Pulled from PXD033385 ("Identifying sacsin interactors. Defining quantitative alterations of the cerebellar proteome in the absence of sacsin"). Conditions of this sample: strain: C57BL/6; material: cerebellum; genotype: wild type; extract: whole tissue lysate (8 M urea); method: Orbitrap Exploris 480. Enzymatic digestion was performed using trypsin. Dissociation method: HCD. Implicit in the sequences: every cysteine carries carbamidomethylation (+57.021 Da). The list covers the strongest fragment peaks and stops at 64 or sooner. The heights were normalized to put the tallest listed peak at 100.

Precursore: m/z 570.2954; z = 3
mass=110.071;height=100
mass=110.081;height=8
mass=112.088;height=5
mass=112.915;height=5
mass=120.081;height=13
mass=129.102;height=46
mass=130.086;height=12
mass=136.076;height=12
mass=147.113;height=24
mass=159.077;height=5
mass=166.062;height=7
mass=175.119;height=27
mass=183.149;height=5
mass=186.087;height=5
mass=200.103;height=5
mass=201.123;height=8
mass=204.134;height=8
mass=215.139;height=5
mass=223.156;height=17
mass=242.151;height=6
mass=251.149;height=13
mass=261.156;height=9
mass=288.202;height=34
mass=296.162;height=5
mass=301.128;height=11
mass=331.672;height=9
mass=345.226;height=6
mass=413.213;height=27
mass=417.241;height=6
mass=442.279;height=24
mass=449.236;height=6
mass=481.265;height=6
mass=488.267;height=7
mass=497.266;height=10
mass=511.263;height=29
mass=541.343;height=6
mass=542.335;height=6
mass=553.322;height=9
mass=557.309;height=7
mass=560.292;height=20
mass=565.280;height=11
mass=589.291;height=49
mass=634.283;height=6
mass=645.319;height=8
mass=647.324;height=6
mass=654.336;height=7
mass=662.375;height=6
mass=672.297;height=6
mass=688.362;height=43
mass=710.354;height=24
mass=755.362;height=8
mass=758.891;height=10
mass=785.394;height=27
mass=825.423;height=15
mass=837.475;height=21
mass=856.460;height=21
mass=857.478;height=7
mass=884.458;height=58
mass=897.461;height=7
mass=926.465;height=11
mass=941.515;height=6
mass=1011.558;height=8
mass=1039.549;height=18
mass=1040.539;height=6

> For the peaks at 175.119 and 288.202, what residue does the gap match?
Spacing 113.083 -> leucine or isoleucine (L/I), residue mass 113.084.

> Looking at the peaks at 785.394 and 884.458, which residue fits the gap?
Spacing 99.064 -> valine (V), residue mass 99.068.

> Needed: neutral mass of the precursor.
1707.864 Da, found by subtracting 1.00728 from the m/z and multiplying the difference by 3.

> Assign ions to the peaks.
110.071 is H immonium | 112.088 is R-NH3 immonium | 175.119 is y1 | 186.087 is b3 | 200.103 is int GAA | 288.202 is y2 | 413.213 is y7^2 | 417.241 is y3 | 511.263 is b11^2 | 589.291 is y5 | 672.297 is b8 | 688.362 is y6 | 785.394 is b9 | 825.423 is y7 | 856.460 is a10 | 884.458 is b10

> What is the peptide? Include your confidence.
#1 GGAADRSGLVHVGDELR | confident

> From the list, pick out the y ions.
y1, y2, y3, y5, y6 and y7.

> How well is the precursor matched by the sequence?
m/z calculated: 570.2957. Resulting error: -0.5 ppm.

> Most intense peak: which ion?
m/z 110.071 is H immonium: the immonium ion of histidine.